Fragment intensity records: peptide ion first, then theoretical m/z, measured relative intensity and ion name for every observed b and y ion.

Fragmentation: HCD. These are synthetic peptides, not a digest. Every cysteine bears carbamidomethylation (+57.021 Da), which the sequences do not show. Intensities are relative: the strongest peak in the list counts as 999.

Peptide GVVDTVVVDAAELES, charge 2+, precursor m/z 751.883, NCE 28
106.050 <238> [y1]  157.097 <309> [b2]  235.092 <357> [y2]  256.166 <333> [b3]  348.177 <285> [y3]
371.193 <333> [b4]  472.240 <642> [b5]  477.219 <166> [y4]  548.256 <119> [y5]  571.309 <999> [b6]
619.293 <119> [y6]  670.377 <904> [b7]  734.320 <190> [y7]  769.445 <285> [b8]  833.389 <166> [y8]
884.472 <166> [b9]  932.457 <143> [y9]  955.509 <238> [b10]  1026.547 <262> [b11]  1155.589 <571> [b12]

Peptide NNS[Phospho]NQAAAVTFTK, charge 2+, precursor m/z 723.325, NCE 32
147.113 <220> [y1]  229.093 <220> [b2]  248.160 <410> [y2]  395.229 <360> [y3]  396.091 <30> [b3]
496.277 <829> [y4]  595.345 <380> [y5]  638.193 <60> [b5]  666.382 <609> [y6]  709.230 <30> [b6]
737.419 <869> [y7]  808.456 <999> [y8]  936.515 <190> [y9]  1050.558 <270> [y10]  1217.556 <90> [y11]

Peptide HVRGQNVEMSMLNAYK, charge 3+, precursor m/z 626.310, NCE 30
147.113 <228> [y1]  237.135 <57> [b2]  310.176 <171> [y2]  346.683 <628> [b6²⁺]  381.213 <114> [y3]
396.217 <742> [b7²⁺]  460.738 <999> [b8²⁺]  495.256 <114> [y4]  526.259 <285> [b9²⁺]  569.775 <285> [b10²⁺]
578.316 <57> [b5]  608.340 <228> [y5]  635.295 <200> [b11²⁺]  691.837 <143> [b12²⁺]  692.359 <371> [b6]
739.381 <143> [y6]  748.858 <200> [b13²⁺]  784.377 <257> [b14²⁺]  791.427 <143> [b7]  820.898 <143> [y14²⁺]
826.413 <485> [y7]  865.909 <86> [b15²⁺]  870.432 <200> [y15²⁺]  920.470 <200> [b8]  957.453 <428> [y8]
1086.496 <371> [y9]

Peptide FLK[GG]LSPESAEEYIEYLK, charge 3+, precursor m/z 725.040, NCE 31
147.113 <280> [y1]  260.197 <240> [y2]  261.160 <260> [b2]  333.197 <20> [y5²⁺]  352.211 <20> [b5²⁺]
400.737 <70> [b6²⁺]  414.729 <80> [y6²⁺]  423.260 <450> [y3]  465.258 <70> [b7²⁺]  479.250 <20> [y7²⁺]
503.298 <340> [b3]  508.774 <90> [b8²⁺]  544.293 <60> [b9²⁺]  552.303 <629> [y4]  608.814 <50> [b10²⁺]
616.382 <240> [b4]  665.387 <549> [y5]  673.335 <60> [b11²⁺]  703.414 <569> [b5]  735.854 <380> [y12²⁺]
754.867 <40> [b12²⁺]  779.370 <80> [y13²⁺]  800.466 <30> [b6]  811.409 <40> [b13²⁺]  828.450 <889> [y6]
929.509 <210> [b7]  956.981 <100> [y15²⁺]  957.493 <999> [y7]  1016.541 <110> [b8]  1086.535 <669> [y8]
1157.573 <200> [y9]  1216.621 <70> [b10]  1244.604 <290> [y10]  1345.663 <60> [b11]  1373.647 <60> [y11]
1470.700 <50> [y12]  1508.727 <20> [b12]  1557.732 <30> [y13]

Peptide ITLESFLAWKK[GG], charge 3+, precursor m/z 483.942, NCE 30
215.139 <839> [b2]  261.156 <220> [y1]  288.169 <20> [y3²⁺]  323.687 <50> [y4²⁺]  380.229 <30> [y5²⁺]
389.251 <440> [y2]  457.266 <50> [b4]  544.298 <90> [b5]  575.330 <629> [y3]  618.343 <30> [y9²⁺]
646.367 <999> [y4]  691.366 <130> [b6]  759.451 <390> [y5]  804.450 <20> [b7]  906.520 <130> [y6]
993.552 <380> [y7]  1122.594 <160> [y8]

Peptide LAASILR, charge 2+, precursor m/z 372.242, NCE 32
175.119 <440> [y1]  185.128 <200> [b2]  288.203 <150> [y2]  343.198 <40> [b4]  401.287 <100> [y3]
559.356 <999> [y5]  630.393 <849> [y6]

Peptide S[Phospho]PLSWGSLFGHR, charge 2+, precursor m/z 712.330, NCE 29
175.119 <70> [y1]  265.058 <30> [b2]  312.178 <20> [y2]  369.199 <90> [y3]  378.142 <230> [b3]
465.174 <40> [b4]  480.246 <30> [y8²⁺]  516.268 <70> [y4]  523.762 <90> [y9²⁺]  580.304 <60> [y10²⁺]
628.830 <200> [y11²⁺]  716.384 <80> [y6]  773.405 <410> [y7]  959.485 <380> [y8]  1046.517 <999> [y9]
1159.601 <60> [y10]

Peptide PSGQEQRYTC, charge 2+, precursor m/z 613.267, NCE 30
179.048 <769> [y1]  185.092 <340> [b2]  242.114 <130> [b3]  280.096 <110> [y2]  370.172 <150> [b4]
392.191 <160> [b7²⁺]  473.723 <140> [b8²⁺]  499.215 <110> [b5]  524.246 <240> [b9²⁺]  599.261 <200> [y4]
727.319 <310> [y5]  856.362 <250> [y6]  1041.442 <719> [y8]  1047.485 <150> [b9]  1128.474 <999> [y9]

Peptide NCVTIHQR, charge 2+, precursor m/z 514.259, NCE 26
175.119 <80> [y1]  275.081 <669> [b2]  303.178 <170> [y2]  327.688 <20> [y5²⁺]  374.149 <230> [b3]
377.222 <80> [y6²⁺]  440.236 <370> [y3]  457.237 <340> [y7²⁺]  475.197 <90> [b4]  553.320 <250> [y4]
588.281 <20> [b5]  654.368 <999> [y5]  725.340 <60> [b6]  753.437 <739> [y6]  853.398 <30> [b7]
913.467 <30> [y7]

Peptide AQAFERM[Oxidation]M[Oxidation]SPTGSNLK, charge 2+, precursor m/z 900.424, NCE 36
147.113 <719> [y1]  200.103 <999> [b2]  260.197 <480> [y2]  271.140 <569> [b3]  374.240 <350> [y3]
461.272 <110> [y4]  518.293 <380> [y5]  627.302 <60> [y11²⁺]  703.352 <310> [b6]  716.394 <549> [y7]
803.426 <200> [y8]  950.461 <100> [y9]  1084.455 <80> [b9]

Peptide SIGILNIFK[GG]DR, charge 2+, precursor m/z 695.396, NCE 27
175.119 <70> [y1]  201.123 <170> [b2]  258.145 <380> [b3]  290.146 <90> [y2]  371.229 <260> [b4]
453.743 <30> [y6²⁺]  484.313 <110> [b5]  510.285 <110> [y7²⁺]  532.284 <160> [y3]  566.827 <30> [y8²⁺]
595.338 <350> [y9²⁺]  598.356 <50> [b6]  651.880 <30> [y10²⁺]  679.352 <699> [y4]  711.440 <100> [b7]
792.436 <300> [y5]  906.479 <899> [y6]  1019.563 <999> [y7]  1132.647 <50> [y8]  1189.669 <410> [y9]